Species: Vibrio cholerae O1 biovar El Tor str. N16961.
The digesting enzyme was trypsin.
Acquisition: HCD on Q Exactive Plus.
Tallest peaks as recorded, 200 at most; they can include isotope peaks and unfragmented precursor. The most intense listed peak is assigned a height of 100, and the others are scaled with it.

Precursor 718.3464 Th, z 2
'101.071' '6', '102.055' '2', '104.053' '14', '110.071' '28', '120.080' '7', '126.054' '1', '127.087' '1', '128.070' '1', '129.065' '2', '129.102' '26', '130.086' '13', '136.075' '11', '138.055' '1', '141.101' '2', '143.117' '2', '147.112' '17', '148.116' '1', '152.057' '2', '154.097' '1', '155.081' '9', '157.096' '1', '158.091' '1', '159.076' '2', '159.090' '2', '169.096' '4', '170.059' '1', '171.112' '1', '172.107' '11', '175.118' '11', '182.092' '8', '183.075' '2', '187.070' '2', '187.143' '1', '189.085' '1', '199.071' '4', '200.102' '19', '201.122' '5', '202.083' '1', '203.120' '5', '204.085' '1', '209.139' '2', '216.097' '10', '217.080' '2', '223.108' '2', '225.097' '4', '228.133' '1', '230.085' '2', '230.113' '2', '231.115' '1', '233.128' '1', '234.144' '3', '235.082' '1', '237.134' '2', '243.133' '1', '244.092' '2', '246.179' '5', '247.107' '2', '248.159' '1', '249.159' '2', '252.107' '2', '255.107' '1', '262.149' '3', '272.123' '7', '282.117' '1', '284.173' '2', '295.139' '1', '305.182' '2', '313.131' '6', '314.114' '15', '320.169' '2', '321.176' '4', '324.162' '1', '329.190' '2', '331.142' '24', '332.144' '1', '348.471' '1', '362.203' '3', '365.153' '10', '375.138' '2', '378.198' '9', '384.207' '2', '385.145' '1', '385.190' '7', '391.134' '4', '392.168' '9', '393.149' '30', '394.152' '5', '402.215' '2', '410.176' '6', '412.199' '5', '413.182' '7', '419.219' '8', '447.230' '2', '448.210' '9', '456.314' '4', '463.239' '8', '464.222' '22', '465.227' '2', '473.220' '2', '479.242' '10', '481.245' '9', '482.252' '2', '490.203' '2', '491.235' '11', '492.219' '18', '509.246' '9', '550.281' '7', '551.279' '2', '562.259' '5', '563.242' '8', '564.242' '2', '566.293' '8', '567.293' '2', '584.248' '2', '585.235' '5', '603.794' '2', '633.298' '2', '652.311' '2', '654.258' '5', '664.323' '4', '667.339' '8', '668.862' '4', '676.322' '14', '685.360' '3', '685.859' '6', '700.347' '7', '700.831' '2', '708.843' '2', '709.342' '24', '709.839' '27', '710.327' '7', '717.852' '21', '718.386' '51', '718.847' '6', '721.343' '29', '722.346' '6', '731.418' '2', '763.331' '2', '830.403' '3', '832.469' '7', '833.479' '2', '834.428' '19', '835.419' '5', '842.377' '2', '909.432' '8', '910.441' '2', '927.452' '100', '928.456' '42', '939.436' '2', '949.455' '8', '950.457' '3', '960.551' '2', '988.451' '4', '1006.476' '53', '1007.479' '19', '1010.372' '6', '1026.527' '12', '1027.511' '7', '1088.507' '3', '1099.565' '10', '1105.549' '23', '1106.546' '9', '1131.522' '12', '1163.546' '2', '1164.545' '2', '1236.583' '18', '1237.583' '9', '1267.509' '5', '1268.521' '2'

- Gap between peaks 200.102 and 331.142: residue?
  Spacing 131.040 -> methionine (M), residue mass 131.040.

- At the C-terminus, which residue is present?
  Lysine (K)

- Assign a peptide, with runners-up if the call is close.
  QAMVGDIGNATGSSK
Estimated confidence: 99%

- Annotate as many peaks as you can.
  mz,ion
101.071,a1
104.053,immonium M
129.102,y1-H2O
130.086,y1-NH3
147.112,y1
148.116,y1 M+1
172.107,a2
182.092,b2-H2O
183.075,b2-NH3
200.102,b2
230.113,internal ATG
234.144,y2
272.123,internal VGD
313.131,b3-H2O
314.114,b3-NH3
321.176,y3
331.142,b3
332.144,b3 M+1
378.198,y4
412.199,b4-H2O
413.182,b4-NH3
479.242,y5
550.281,y6
551.279,y6 M+1
584.248,b6-H2O
585.235,b6-NH3
664.323,y7
709.342,prec-H2O(2+)
709.839,prec-H2O(2+) M+1
721.343,y8
722.346,y8 M+1
834.428,y9
939.436,b10-H2O
949.455,y10
950.457,y10 M+1
1006.476,y11
1007.479,y11 M+1
1088.507,y12-NH3
1105.549,y12
1106.546,y12 M+1
1236.583,y13
1237.583,y13 M+1